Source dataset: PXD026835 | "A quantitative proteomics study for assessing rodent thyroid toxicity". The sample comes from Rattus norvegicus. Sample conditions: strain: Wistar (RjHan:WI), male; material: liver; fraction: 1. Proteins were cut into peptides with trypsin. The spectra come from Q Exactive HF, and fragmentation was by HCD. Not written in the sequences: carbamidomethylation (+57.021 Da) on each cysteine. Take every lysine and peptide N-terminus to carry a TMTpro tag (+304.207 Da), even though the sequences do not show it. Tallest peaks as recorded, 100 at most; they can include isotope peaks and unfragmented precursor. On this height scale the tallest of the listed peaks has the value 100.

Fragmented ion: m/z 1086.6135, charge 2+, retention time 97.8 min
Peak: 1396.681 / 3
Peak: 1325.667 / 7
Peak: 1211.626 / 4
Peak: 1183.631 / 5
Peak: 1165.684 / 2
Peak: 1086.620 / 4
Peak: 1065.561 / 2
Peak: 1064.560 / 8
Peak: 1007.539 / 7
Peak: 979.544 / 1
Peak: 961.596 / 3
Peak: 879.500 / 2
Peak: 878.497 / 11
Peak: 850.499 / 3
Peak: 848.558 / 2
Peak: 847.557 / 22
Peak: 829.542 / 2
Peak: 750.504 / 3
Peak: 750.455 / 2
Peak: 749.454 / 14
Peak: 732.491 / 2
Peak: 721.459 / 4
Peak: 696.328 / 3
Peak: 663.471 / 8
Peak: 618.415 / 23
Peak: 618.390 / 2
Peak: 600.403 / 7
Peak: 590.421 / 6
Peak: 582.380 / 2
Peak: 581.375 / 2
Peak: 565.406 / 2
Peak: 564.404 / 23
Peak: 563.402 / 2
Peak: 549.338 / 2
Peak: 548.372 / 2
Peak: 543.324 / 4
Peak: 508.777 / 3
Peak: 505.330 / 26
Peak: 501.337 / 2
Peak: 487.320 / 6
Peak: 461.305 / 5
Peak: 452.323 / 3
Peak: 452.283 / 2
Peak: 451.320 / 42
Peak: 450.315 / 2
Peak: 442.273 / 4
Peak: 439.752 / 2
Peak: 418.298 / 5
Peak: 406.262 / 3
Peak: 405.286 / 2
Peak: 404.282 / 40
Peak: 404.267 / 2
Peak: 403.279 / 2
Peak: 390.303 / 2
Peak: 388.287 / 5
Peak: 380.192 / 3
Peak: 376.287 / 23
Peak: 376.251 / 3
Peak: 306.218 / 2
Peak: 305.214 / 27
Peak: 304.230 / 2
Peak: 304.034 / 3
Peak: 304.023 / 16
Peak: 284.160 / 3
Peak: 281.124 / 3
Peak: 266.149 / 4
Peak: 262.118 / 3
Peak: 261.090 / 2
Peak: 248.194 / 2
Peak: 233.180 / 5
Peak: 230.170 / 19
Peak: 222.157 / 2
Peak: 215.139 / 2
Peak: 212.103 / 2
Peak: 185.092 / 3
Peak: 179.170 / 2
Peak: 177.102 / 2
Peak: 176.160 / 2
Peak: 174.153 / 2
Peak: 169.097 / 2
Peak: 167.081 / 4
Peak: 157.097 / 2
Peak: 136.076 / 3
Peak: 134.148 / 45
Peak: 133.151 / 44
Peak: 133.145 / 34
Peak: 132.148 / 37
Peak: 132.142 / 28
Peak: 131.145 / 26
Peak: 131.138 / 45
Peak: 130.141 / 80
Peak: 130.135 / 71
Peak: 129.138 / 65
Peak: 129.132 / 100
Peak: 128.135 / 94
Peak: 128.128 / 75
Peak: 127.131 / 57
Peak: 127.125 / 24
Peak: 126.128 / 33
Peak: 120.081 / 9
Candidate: VTLMEEGFNPSVIK, very high
Modified residues: only the fixed ones
Chemical formula: C86[13C]14H164N18[15N]4O28S
Calculated mass: 2171.2157 Da
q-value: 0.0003
Observed mass: 2171.212 Da
Annotated peaks:
m/z 129.132: reporter
m/z 128.135: reporter
m/z 130.141: reporter
m/z 128.128: reporter
m/z 130.135: reporter
m/z 129.138: reporter
m/z 127.131: reporter
m/z 134.148: reporter
m/z 131.138: reporter
m/z 133.151: reporter
m/z 451.320: y1
m/z 404.282: b1
m/z 132.148: reporter
m/z 133.145: reporter
m/z 126.128: reporter
m/z 132.142: reporter
m/z 305.214: intact tag
m/z 505.330: b2
m/z 131.145: reporter
m/z 127.125: reporter
m/z 618.415: b3
m/z 376.287: a1
m/z 564.404: y2
m/z 847.557: y5
m/z 749.454: b4
m/z 878.497: b5
m/z 120.081: immonium F
m/z 1064.560: b7
m/z 663.471: y3
m/z 1007.539: b6
m/z 600.403: b3-H2O
m/z 1325.667: b9
m/z 487.320: b2-H2O
m/z 590.421: a3
m/z 1183.631: a8
m/z 266.149: int. PSV-H2O
m/z 721.459: a4
m/z 1211.626: b8
m/z 1086.620: parent²⁺
m/z 167.081: int. PS-H2O
m/z 284.160: int. PSV
m/z 452.323: y1 13C
m/z 850.499: a5
m/z 961.596: y6
m/z 185.092: int. PS
m/z 750.504: y4
m/z 262.118: int. FN
m/z 848.558: y5 13C
m/z 879.500: b5 13C
m/z 405.286: b1 13C
m/z 215.139: int. TL
m/z 565.406: y2 13C
m/z 261.090: int. ME
m/z 212.103: int. NP
m/z 750.455: b4 13C
m/z 1165.684: y8
m/z 157.097: int. PS-CO
m/z 306.218: intact tag 13C
m/z 1065.561: b7 13C
m/z 732.491: y4-H2O
m/z 829.542: y5-H2O
m/z 979.544: a6